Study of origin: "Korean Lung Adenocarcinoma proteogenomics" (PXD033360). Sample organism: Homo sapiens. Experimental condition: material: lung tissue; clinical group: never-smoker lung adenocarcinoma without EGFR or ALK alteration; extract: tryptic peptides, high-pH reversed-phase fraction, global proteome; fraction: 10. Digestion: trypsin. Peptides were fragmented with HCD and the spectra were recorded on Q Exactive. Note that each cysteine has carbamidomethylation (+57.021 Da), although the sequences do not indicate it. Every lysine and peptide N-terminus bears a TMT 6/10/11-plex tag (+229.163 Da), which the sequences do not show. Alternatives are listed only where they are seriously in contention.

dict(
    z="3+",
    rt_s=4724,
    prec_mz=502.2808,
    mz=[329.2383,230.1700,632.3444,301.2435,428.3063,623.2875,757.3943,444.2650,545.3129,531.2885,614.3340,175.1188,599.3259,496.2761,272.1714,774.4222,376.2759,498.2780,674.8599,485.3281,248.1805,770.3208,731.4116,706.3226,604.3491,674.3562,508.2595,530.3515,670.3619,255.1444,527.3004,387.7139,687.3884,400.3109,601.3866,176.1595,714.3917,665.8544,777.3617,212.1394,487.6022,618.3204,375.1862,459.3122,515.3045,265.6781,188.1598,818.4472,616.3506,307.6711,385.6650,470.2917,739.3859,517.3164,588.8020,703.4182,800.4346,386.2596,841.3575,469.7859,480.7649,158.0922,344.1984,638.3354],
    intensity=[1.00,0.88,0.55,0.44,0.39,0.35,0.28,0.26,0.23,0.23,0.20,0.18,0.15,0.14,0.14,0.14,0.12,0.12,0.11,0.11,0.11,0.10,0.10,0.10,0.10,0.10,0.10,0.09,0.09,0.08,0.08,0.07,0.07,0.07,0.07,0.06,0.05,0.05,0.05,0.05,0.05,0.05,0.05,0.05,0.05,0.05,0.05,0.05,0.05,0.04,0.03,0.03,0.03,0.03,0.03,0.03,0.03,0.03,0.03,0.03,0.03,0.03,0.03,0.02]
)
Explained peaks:
ion	m/z
y1	175.1188
y2	272.1714
y4	515.3045
y5	616.3506
y6	687.3884
y6(2+)	344.1984
y7	774.4222
y7(2+)	387.7139
y9(2+)	480.7649
y10(2+)	531.2885
y11(2+)	588.8020
b1	329.2383
b2	444.2650
b3	545.3129
b4	632.3444
b5	731.4116
b6	818.4472
b11(2+)	665.8544
y1-NH3	158.0922
y2-NH3	255.1444
y4-NH3	498.2780
y5-NH3	599.3259
y6-NH3	670.3619
y7-NH3	757.3943
b3-H2O	527.3004
b4-H2O	614.3340
b6-H2O	800.4346
a1	301.2435
a3	517.3164
a4	604.3491
a5	703.4182
precursor-H2O(3+)	496.2761
internal TSVS	375.1862
intact tag	230.1700
Peptide call: VDTSVSATSRPR (prob. 99%)
Mods: only the fixed ones; Calculated monoisotopic mass: 1503.8208 Da; Precursor error: -0.2 ppm; Matched intensity: 70%; Bond coverage: 10 of 11; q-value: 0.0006; Termini: one end was not made by the enzyme